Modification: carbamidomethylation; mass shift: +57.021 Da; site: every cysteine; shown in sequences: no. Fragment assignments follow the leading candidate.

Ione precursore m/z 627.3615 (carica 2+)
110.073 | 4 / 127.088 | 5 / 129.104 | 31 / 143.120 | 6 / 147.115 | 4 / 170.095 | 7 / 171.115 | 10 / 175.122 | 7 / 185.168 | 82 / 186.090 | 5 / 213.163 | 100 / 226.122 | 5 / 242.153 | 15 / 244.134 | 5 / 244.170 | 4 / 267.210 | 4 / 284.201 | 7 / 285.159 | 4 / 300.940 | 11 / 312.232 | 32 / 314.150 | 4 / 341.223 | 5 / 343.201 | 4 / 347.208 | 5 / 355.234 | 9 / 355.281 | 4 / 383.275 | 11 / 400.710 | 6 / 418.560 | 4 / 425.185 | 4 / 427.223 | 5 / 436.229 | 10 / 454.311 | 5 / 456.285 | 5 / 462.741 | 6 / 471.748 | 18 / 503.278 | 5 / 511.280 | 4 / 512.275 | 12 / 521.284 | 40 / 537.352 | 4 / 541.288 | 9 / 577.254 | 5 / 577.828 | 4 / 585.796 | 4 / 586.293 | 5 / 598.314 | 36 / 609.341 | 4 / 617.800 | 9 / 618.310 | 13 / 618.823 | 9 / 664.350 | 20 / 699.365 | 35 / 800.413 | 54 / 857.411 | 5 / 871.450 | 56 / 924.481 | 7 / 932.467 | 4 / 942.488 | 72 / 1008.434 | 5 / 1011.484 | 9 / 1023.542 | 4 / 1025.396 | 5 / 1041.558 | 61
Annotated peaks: y1 +R at 175.12 | y3 +TA at 347.21 | y5 +GH at 541.29 | y6 +G at 598.31 | y7 +T at 699.37 | y8 +T at 800.41 | y8^2 at 400.71 | y9 +A at 871.45 | y9^2 at 436.23 | y10 +A at 942.49 | y10^2 at 471.75 | y11 +V at 1041.56 | y11^2 at 521.28 | y12^2 +I at 577.83 | b2 +VI at 213.16 | b3 +V at 312.23 | b4 +A at 383.28 | b5 +A at 454.31 | y9-H2O^2 at 427.22 | y10-H2O at 924.48 | y10-H2O^2 at 462.74 | y11-H2O at 1023.54 | y11-H2O^2 at 512.28 | b6-H2O at 537.35 | a2 at 185.17 | internal VA-CO at 143.12 | internal VA at 171.12 | internal AAT-H2O at 226.12 | internal VAA at 242.15 | internal AAT at 244.13 | internal IVA at 284.20 | internal VAAT at 343.20 | immonium H at 110.07
Peptide: VIVAATTGGHTAR, probability 0.99
PTMs: none
Mass error: +15.7 ppm
Explained intensity: 77%
Precursor neutral mass: 1252.708 Da
Order not fixed by the main ion series: G9-H10, T11-A12

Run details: Sample conditions: material: bacterial cells; medium: meat simulation medium; time: exponential growth phase. The proteins had been digested by trypsin. MS2 spectra: HCD, acquired on Q Exactive HF-X.